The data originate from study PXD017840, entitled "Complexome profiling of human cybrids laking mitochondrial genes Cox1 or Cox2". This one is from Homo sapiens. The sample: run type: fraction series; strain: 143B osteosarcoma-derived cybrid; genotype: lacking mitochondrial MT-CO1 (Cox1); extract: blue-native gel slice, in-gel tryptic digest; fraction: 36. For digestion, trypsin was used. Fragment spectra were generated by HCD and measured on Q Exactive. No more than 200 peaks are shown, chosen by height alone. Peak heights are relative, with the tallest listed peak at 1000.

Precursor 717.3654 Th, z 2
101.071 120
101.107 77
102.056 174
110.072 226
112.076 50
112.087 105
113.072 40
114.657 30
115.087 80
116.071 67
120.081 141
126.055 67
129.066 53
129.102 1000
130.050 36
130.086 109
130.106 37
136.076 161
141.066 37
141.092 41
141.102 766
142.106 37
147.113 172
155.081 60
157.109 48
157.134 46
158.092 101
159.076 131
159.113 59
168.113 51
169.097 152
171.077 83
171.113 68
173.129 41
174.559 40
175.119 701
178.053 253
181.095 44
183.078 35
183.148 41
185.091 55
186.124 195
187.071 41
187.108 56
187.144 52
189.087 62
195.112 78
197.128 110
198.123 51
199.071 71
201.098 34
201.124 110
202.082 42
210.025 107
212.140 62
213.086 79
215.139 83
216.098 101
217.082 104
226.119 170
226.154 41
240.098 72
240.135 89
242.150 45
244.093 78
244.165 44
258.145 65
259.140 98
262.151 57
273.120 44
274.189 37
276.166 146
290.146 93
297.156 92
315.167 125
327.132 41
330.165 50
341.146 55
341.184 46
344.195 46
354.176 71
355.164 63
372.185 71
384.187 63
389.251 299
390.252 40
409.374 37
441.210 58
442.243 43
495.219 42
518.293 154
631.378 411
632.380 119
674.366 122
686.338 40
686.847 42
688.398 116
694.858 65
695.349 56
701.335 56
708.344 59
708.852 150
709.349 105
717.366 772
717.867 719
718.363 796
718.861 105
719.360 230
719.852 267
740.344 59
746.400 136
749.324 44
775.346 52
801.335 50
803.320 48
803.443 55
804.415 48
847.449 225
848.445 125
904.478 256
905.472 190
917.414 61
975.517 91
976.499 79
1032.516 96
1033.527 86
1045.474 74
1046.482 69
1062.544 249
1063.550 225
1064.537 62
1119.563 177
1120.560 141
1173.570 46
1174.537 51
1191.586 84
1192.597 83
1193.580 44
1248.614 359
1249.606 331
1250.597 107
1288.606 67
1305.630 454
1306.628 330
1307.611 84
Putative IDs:
1. (cam)-KGESQTDIEITR: 65%
2. KGE(cam)SQTDIEITR: 5%
Fragment annotation for the first candidate:
- 101.07: imm Q
- 101.11: imm K
- 102.06: imm E
- 112.09: imm R-NH3
- 157.11: y1-H2O
- 158.09: y1-NH3
- 175.12: y1
- 186.12: b1
- 226.12: b2-NH3
- 259.14: y2-NH3
- 276.17: y2
- 330.17: internal-TDI
- 344.20: a3
- 354.18: b3-H2O
- 355.16: b3-NH3
- 372.19: b3
- 389.25: y3
- 390.25: y3 M+1
- 441.21: b4-H2O
- 518.29: y4
- 631.38: y5
- 632.38: y5 M+1
- 708.85: precursor-NH3++
- 709.35: precursor-NH3++ M+1
- 717.37: precursor++
- 717.87: precursor++ M+1
- 718.36: precursor++ M+2
- 718.86: precursor++ M+3
- 746.40: y6
- 847.45: y7
- 848.45: y7 M+1
- 975.52: y8
- 1045.47: b9
- 1046.48: b9 M+1
- 1062.54: y9
- 1063.55: y9 M+1
- 1173.57: y10-H2O
- 1191.59: y10
- 1192.60: y10 M+1
- 1248.61: y11
- 1249.61: y11 M+1